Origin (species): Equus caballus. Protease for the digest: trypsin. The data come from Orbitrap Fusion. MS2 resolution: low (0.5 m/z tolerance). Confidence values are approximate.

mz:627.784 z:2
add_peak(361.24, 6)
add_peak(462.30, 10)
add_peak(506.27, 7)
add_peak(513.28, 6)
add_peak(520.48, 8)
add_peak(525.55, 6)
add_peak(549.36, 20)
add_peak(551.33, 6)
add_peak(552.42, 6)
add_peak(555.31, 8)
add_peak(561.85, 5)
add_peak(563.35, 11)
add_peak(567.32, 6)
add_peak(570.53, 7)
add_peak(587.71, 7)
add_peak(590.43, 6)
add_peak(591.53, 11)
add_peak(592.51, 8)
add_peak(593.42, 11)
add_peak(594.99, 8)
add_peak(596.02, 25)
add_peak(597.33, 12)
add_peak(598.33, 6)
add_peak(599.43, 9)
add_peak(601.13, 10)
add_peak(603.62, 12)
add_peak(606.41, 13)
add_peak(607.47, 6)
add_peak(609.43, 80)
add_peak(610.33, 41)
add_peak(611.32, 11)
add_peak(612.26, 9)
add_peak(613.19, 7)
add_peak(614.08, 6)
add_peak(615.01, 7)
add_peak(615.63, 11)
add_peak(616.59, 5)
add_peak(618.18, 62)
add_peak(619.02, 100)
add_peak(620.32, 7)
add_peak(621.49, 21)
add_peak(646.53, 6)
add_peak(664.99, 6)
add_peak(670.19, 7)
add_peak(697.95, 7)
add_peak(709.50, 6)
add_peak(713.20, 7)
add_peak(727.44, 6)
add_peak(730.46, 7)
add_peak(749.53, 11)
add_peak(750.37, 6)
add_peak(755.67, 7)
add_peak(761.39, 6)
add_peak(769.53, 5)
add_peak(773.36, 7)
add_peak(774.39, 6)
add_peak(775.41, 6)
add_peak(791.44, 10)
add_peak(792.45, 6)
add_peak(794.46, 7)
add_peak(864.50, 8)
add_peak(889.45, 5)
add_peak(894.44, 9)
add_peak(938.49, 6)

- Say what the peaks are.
  462.30 y4 | 549.36 y5 +S | 749.53 y7 +SL | 864.50 y8 +D | 506.27 b4 | 593.42 b5 +S | 775.41 b7-H2O | 619.02 precursor-H2O 2+ | 750.37 y7 iso1

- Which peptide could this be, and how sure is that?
  M(+15.99)DQDSLSSSLR
Assignment confidence: very strong, 98%

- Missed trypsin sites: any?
  No.

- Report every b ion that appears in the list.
  b4 and b5.

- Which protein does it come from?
  Squalene synthase (FDFT1, A0A5F5PF49), residues 31 to 41.

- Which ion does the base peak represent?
  m/z 619.02 corresponds to precursor-H2O 2+, i.e. the whole peptide after loss of water.